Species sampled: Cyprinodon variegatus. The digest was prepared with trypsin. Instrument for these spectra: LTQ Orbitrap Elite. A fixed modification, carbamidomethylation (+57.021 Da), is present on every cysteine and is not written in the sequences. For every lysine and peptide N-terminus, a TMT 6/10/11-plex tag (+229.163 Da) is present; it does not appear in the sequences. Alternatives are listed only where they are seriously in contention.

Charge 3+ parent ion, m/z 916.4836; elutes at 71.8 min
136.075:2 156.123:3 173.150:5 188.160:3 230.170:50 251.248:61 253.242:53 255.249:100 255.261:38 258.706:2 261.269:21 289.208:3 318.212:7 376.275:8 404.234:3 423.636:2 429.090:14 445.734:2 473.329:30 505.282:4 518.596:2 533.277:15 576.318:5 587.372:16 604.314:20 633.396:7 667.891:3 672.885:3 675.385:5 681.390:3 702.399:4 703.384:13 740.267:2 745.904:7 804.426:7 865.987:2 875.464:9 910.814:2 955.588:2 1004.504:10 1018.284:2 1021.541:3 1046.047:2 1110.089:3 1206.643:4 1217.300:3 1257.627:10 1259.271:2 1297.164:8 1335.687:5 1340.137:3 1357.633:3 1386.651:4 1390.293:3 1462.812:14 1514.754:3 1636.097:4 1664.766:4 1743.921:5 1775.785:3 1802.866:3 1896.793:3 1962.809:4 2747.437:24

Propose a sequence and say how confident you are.
  SSEAVTAEKEPSGGGAEDNPK (confidence 99%)

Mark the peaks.
* 230.170 = intact tag
* 289.208 = a1
* 376.275 = y1
* 404.234 = b2
* 473.329 = y2
* 505.282 = a3
* 533.277 = b3
* 576.318 = a4
* 587.372 = y3
* 604.314 = b4
* 675.385 = a5
* 681.390 = b9^2
* 702.399 = y4
* 703.384 = b5
* 745.904 = b10^2
* 804.426 = b6
* 875.464 = b7
* 910.814 = precursor-NH3^3
* 1004.504 = b8
* 1257.627 = y11
* 1386.651 = y12
* 1743.921 = y13
* 2747.437 = precursor

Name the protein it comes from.
2',3'-cyclic-nucleotide 3'-phosphodiesterase (A0A3Q2DYE9), residues 264 to 284.

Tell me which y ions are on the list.
y1, y2, y3, y4, y11, y12 and y13.

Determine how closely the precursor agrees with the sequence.
Theoretical m/z = 916.4816, thus error = +2.2 ppm.